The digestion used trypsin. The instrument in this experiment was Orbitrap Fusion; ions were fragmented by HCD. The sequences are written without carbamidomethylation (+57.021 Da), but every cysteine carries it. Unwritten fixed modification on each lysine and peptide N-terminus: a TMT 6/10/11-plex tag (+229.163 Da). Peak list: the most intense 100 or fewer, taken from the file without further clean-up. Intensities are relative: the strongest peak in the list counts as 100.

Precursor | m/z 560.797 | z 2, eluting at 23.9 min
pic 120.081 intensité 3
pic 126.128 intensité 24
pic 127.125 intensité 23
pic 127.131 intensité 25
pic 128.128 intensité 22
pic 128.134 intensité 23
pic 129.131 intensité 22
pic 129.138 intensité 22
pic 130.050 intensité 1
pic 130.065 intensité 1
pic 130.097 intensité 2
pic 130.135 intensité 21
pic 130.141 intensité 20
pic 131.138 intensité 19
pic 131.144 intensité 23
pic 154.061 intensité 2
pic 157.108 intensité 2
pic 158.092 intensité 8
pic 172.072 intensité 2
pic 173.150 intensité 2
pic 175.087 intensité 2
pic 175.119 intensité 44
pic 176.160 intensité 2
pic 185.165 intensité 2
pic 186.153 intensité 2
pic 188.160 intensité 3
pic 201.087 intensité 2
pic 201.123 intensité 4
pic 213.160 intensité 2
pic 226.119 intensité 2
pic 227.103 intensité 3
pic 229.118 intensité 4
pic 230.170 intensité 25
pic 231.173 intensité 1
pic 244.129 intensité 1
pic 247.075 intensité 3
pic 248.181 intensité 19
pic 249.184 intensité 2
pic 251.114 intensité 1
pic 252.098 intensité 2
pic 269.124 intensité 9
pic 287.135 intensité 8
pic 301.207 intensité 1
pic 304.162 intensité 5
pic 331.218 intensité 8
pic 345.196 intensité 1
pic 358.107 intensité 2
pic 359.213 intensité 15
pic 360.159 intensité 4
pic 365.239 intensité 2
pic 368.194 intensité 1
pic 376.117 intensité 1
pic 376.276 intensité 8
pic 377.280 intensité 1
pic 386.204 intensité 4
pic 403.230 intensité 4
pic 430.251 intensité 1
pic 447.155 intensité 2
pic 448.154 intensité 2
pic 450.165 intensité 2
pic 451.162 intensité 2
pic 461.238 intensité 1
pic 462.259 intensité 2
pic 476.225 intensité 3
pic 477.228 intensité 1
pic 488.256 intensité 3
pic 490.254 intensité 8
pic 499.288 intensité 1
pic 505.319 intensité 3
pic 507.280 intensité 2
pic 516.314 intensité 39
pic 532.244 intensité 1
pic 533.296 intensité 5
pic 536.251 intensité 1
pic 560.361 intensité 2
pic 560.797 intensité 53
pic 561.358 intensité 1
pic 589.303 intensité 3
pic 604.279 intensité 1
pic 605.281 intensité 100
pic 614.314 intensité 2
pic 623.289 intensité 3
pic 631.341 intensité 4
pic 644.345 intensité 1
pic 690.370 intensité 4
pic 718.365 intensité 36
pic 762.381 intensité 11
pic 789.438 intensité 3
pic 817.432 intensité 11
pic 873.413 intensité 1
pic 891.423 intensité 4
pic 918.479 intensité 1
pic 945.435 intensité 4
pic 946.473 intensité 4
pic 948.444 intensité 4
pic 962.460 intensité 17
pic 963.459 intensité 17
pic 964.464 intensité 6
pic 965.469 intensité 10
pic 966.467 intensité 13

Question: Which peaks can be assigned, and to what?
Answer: 175.119 y1, 304.162 y2, 403.230 y3, 516.314 y4, 631.341 y5, 762.381 y6, 359.213 b1, 490.254 b2, 605.281 b3, 718.365 b4, 817.432 b5, 946.473 b6, 157.108 y1-H2O, 158.092 y1-NH3, 287.135 y2-NH3, 386.204 y3-NH3, 499.288 y4-NH3, 614.314 y5-NH3, 331.218 a1, 462.259 a2, 690.370 a4, 789.438 a5, 918.479 a6, 560.797 parent²⁺, 185.165 internal IV-CO, 201.123 internal DI-CO, 213.160 internal IV, 229.118 internal DI, 247.075 internal MD, 360.159 internal MDI, 230.170 tag ion, 126.128 tag reporter, 127.125 tag reporter, 127.131 tag reporter, 128.128 tag reporter, 128.134 tag reporter, 129.131 tag reporter, 129.138 tag reporter, 130.135 tag reporter, 130.141 tag reporter, 131.138 tag reporter, 131.144 tag reporter, 231.173 tag ion+i

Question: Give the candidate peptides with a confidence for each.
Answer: EMDIVER, probability 0.99

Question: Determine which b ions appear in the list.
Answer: b1, b2, b3, b4, b5 and b6.

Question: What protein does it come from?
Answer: Mitogen-activated protein kinase kinase kinase 10 (Map3k10, D3ZG83), residues 430 to 436.

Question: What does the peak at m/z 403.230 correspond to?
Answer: For m/z 403.230, the assignment is y3: the last 3 residues (VER), charge 1+.

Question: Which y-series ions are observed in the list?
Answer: y1, y2, y3, y4, y5 and y6.